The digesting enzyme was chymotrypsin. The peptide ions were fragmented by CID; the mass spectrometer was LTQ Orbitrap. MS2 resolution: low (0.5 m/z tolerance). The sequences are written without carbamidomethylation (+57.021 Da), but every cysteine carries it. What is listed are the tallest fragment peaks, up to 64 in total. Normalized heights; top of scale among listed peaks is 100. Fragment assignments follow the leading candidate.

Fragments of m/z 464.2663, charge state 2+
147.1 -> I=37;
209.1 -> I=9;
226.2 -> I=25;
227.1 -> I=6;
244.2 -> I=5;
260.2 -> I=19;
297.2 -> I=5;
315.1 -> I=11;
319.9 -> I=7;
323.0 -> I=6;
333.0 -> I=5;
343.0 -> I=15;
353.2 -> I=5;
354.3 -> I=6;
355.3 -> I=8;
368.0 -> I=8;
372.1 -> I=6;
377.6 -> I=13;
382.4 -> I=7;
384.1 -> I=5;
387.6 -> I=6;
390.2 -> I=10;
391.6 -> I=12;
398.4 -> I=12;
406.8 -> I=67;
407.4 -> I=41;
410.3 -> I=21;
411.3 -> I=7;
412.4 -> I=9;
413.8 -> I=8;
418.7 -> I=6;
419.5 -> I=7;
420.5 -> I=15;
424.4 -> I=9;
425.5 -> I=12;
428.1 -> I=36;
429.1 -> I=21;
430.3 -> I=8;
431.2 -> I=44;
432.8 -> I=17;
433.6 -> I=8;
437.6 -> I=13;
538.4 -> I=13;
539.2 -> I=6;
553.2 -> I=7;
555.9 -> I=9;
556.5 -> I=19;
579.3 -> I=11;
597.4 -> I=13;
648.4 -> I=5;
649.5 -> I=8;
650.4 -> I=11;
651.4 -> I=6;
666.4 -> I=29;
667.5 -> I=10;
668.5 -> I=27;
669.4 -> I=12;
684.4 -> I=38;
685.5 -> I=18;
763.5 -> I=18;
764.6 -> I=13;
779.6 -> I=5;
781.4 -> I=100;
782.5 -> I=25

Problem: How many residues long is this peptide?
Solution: Peptide length = 9 residues.

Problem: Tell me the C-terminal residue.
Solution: Q, glutamine.

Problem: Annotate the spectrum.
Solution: y1 at 147.1, y2 at 260.2, y6 at 556.5, y7 at 684.4, y7 2+ at 343.0, y8 2+ at 406.8, b2 at 244.2, b3 at 372.1, b6 at 597.4, b7 at 668.5, b8 at 781.4, b2-H2O at 226.2, b3-H2O at 354.3, b3-NH3 at 355.3, b6-H2O at 579.3, b7-H2O at 650.4, b8-H2O at 763.5, b7 M+1 at 669.4, y7 M+1 at 685.5, b8 M+1 at 782.5

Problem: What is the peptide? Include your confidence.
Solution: DKKGPAAIQ
ID confidence: firm

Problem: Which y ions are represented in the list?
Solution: y1, y2, y6, y7 and y8.

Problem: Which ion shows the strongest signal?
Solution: m/z 781.4 corresponds to b8, i.e. the first 8 residues (DKKGPAAI), charge 1+.

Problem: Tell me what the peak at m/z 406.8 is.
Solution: m/z 406.8 corresponds to y8 2+, i.e. the last 8 residues (KKGPAAIQ), charge 2+.

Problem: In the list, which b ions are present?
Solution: b2, b3, b6, b7 and b8.